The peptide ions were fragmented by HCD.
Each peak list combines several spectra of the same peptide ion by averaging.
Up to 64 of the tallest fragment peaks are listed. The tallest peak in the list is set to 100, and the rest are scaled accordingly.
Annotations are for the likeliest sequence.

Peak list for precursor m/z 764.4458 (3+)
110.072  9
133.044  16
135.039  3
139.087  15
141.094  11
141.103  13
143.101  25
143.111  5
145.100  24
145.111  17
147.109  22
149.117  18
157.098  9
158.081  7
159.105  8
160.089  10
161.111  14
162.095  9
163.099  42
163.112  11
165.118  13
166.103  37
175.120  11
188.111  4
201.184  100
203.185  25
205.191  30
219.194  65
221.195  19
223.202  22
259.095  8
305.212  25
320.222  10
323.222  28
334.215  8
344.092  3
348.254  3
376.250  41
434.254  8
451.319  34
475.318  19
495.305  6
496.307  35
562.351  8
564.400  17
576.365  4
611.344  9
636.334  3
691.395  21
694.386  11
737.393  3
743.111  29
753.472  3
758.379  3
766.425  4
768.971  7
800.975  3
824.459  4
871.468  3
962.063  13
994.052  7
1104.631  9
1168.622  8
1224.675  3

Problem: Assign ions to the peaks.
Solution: [(376.25, "b1"), (451.32, "y1"), (743.11, "p-CH4SO+++"), (305.21, "cleaved tag"), (691.40, "b4"), (475.32, "b2"), (133.04, "imm(C(cam))"), (694.39, "y3-CH4SO"), (1104.63, "y7-CH4SO"), (611.34, "y2"), (562.35, "b5++"), (768.97, "y8-CH4SO++"), (576.37, "b3"), (871.47, "y4"), (348.25, "a1"), (800.98, "y8++"), (758.38, "y3")]

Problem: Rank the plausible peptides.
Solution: (+304.21)-AVTDK(+304.21)PSLLM(+15.99)C(+57.02)K(+304.21) (confidence 99%)

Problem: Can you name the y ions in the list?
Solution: y1, y2, y3, y4 and y8.

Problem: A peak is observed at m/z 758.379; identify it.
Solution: At m/z 758.379: y3, corresponding to the last 3 residues (MCK), charge 1+.